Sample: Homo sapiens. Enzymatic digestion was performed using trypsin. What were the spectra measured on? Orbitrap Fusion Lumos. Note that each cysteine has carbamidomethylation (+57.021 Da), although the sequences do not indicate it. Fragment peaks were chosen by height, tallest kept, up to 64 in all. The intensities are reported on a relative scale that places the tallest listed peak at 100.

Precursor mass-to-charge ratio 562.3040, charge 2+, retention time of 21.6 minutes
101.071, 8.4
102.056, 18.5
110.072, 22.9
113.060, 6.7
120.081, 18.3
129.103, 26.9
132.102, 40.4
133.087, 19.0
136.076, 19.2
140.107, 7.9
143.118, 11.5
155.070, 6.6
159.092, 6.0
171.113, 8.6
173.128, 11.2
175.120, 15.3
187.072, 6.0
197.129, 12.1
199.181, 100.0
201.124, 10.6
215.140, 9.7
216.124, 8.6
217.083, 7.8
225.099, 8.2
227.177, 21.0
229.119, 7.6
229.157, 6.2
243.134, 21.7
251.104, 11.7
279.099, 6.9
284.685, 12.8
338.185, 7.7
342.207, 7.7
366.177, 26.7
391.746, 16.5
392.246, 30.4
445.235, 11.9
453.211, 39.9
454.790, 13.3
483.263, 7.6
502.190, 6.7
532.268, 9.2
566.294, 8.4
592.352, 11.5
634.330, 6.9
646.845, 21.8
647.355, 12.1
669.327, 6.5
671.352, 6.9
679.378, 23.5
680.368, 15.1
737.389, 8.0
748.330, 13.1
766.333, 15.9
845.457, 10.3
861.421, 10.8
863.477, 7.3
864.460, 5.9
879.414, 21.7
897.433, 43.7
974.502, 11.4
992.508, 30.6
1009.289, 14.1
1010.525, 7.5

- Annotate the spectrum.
  132.10	y1 +I
445.24	y4 +PSE
532.27	y5 +S
669.33	y6 +H
897.43	y8 +DL
1010.53	y9 +I
227.18	b2 +LI
342.21	b3 +D
592.35	b5 +LH
679.38	b6 +S
863.48	b8 +PS
992.51	b9 +E
243.13	y2-H2O
879.41	y8-H2O
845.46	b8-H2O
974.50	b9-H2O
199.18	a2
201.12	int ID-CO
217.08	int SE
225.10	int HS
229.12	int ID
338.19	int LHS
453.21	int DLHS
102.06	immonium E
110.07	immonium H

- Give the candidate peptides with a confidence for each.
  LIDLHSPSEI
Estimated probability: 0.99